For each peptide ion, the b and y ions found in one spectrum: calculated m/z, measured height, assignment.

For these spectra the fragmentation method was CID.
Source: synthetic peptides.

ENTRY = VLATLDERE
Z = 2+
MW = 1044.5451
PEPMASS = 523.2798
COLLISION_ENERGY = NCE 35
#m/z|intensità (%)|assegnazione
213.16|31|b2
284.20|12|b3
304.16|3|y2
381.69|3|y6++
385.24|10|b4
417.20|12|y7++
433.20|12|y3
449.75|9|b8++
473.75|10|y8++
498.33|27|b5
548.23|35|y4
613.36|11|b6
661.32|32|y5
742.40|2|b7
762.36|38|y6
833.40|100|y7
898.50|9|b8
946.48|4|y8

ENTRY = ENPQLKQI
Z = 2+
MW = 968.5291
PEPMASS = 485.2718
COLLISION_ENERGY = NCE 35
#m/z|intensità (%)|assegnazione
244.09|28|b2
260.16|20|y2
341.15|2|b3
355.70|30|b6++
363.73|100|y6++
388.26|72|y3
419.72|39|b7++
420.75|26|y7++
469.20|6|b4
501.34|24|y4
582.29|16|b5
629.40|3|y5
710.38|19|b6
726.45|97|y6
838.44|11|b7

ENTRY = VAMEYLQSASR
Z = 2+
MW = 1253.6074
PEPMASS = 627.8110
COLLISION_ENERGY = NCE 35
#m/z|intensità (%)|assegnazione
262.15|30|y2
302.15|7|b3
333.19|22|y3
420.22|75|y4
431.20|19|b4
477.24|1|y8++
542.76|100|y9++
548.28|65|y5
594.26|23|b5
661.36|47|y6
707.34|26|b6
824.43|43|y7
835.40|18|b7
922.43|4|b8
953.47|19|y8
993.47|7|b9
1080.50|2|b10
1084.51|5|y9

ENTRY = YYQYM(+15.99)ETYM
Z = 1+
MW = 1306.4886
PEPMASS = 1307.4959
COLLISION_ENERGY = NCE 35
#m/z|intensità (%)|assegnazione
455.19|3|b3
618.26|4|b4
690.25|5|y5
765.29|11|b5
853.31|8|y6
894.33|21|b6
981.37|7|y7
995.38|37|b7
1144.43|2|y8
1158.44|100|b8

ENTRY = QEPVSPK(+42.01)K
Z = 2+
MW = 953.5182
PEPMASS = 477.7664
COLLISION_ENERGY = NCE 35
#m/z|intensità (%)|assegnazione
147.11|3|y1
258.11|32|b2
300.69|1|y5++
317.22|3|y2
349.22|100|y6++
355.16|2|b3
404.71|1|b7++
413.74|2|y7++
414.27|69|y3
454.23|3|b4
501.30|67|y4
541.26|2|b5
600.37|5|y5
638.31|2|b6
697.42|83|y6
808.42|4|b7
826.47|3|y7

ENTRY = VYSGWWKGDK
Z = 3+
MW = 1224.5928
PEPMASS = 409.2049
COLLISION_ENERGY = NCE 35
#m/z|intensità (%)|assegnazione
263.14|8|b2
438.72|3|y7++
482.24|100|y8++
540.25|1|b9++
563.77|21|y9++